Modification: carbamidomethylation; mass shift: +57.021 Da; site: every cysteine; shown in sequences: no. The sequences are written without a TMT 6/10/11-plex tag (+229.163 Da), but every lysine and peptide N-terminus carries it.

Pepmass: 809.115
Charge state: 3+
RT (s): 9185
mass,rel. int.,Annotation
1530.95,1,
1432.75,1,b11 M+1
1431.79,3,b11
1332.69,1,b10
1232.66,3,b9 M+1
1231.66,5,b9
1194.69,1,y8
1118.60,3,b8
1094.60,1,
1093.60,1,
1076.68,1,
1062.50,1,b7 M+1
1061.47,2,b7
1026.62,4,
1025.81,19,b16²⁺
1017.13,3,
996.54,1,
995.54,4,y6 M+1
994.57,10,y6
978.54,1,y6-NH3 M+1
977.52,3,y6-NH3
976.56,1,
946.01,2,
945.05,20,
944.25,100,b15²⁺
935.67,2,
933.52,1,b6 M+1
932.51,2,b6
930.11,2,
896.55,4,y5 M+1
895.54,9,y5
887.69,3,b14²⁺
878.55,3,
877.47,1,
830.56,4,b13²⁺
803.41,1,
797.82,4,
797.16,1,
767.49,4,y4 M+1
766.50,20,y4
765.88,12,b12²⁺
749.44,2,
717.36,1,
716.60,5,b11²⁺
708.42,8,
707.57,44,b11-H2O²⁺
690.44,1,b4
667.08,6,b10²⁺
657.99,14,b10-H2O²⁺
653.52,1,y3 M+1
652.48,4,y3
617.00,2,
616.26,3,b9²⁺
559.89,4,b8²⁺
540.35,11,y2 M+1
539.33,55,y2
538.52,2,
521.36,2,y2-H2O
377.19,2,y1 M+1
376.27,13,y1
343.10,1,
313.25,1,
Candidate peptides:
1) MTDLLEEGITVVENIYK - 0.99
Modified residues: only the fixed ones
Elemental formula: C103[13C]8H183N21[15N]2O34S
Bond coverage: 12 of 16
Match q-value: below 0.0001
Protein match: Syntaxin-binding protein 3 (STXBP3, O00186)
Residues: 51-67
Observed mass: 2424.323 Da

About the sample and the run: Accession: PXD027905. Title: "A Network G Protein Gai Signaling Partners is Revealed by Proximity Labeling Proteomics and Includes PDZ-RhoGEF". Sample origin: Homo sapiens. Cleavage enzyme: trypsin. The instrument in this experiment was Orbitrap Fusion; ions were fragmented by CID. Expect fragment mass errors of up to 0.5 m/z.